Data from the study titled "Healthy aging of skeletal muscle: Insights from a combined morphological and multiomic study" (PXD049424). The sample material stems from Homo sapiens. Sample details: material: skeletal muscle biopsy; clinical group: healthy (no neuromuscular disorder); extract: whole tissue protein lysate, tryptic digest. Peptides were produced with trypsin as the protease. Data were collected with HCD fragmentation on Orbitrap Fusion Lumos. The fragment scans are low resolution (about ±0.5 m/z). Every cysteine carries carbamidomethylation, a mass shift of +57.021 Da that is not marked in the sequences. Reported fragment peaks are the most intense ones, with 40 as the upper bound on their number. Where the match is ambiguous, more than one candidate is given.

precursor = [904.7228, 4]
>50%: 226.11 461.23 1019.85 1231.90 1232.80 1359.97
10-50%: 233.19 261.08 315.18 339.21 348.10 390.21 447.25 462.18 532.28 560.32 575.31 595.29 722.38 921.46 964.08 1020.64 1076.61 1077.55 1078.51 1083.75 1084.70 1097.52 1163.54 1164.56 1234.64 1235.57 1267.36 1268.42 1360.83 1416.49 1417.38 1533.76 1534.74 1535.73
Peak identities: a2 233.19, b2 261.08, b3 390.21, b4 461.23, a5 532.28, b5 560.32, y5 575.31, y6 722.38, y8 921.46, y17²⁺ 964.08, y30³⁺ 1019.85, b32³⁺ or y32³⁺ 1076.61, y20²⁺ 1083.75, y23²⁺ 1231.90, b13-NH3 or b25²⁺ 1234.64, y24²⁺ 1267.36, y27²⁺ 1359.97, y28²⁺ 1416.49, y14 1533.76, y14 isotope 1534.74
Suggested sequence: LFEAVPQLGGAAPQAPAAHQKPEASVEQAFGELTR (strong, 90%)
Theoretical neutral mass: 3614.8481 Da; Precursor mass error: +3.9 ppm; Share of listed intensity explained: 55%; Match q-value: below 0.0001; Neutral mass: 3614.862 Da; Stretches of unproven order: L1-F2, P6-Q7, G9-A11, P13-A15, P16-A18, H19-K21, P22-E27, Q28-A29, G31-R35